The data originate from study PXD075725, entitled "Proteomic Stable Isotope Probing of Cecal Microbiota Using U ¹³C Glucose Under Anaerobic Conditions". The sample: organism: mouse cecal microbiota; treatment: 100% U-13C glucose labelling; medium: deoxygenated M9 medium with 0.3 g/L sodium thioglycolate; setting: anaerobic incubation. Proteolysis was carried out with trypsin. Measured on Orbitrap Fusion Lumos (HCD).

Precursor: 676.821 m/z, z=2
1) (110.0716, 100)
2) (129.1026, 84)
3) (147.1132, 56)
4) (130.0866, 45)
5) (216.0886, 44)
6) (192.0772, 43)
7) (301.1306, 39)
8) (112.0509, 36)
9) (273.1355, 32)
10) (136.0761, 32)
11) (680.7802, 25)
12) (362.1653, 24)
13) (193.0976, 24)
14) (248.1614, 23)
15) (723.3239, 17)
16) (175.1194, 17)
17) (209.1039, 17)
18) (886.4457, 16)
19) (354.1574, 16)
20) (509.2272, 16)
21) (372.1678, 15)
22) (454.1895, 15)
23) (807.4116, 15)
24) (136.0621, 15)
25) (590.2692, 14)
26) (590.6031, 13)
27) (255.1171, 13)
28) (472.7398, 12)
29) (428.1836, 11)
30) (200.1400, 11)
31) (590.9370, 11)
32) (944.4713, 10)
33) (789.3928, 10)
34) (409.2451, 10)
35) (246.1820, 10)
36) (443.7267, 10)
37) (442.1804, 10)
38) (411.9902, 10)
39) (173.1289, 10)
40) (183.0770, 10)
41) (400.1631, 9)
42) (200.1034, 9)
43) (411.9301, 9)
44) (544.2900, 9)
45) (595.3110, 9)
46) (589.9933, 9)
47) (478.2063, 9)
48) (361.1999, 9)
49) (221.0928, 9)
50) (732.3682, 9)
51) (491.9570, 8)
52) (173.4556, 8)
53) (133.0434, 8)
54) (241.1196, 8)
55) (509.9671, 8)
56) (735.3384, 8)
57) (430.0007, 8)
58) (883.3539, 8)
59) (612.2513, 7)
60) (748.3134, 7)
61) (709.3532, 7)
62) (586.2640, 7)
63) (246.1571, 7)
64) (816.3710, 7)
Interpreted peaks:
- 110.0716: imm(H)
- 129.1026: y1-H2O
- 147.1132: y1
- 130.0866: y1-NH3
- 136.0761: imm(Y)
- 193.0976: a2
- 248.1614: y2
- 807.4116: y7
- 472.7398: y8²⁺
- 944.4713: y8
- 221.0928: b2
Possible peptides:
* GYSTHESETLTK - highly likely
Backbone bonds with an ion: 5 of 11 | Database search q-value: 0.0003 | Order taken from the database: G1-Y2, S3-T4, E6-L10